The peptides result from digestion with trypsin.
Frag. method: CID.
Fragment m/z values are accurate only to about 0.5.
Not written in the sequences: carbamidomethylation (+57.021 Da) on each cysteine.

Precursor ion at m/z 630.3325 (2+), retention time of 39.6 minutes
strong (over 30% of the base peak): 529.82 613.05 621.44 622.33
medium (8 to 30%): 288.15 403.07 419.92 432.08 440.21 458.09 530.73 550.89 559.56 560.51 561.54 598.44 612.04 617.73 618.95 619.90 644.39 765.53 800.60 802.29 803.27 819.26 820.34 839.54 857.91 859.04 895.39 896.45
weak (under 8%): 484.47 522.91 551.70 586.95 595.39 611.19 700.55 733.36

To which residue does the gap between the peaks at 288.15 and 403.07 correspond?
A difference of 114.92 is observed; it matches aspartate (D), residue mass 115.03.

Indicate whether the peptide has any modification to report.
No, none.

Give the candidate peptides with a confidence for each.
QALQSDTLDLR
Probability correct: 95%
Competing matches: none

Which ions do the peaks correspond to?
| m/z | ion |
|---|---|
| 288.15 | y2 |
| 403.07 | y3 |
| 819.26 | y7 |
| 802.29 | y7-NH3 |
| 621.44 | prec-H2O^2+ |
| 803.27 | y7-NH3 isotope |

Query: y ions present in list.
y2, y3 and y7.

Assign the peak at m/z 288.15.
m/z 288.15: y2, the last 2 residues (LR), charge 1+.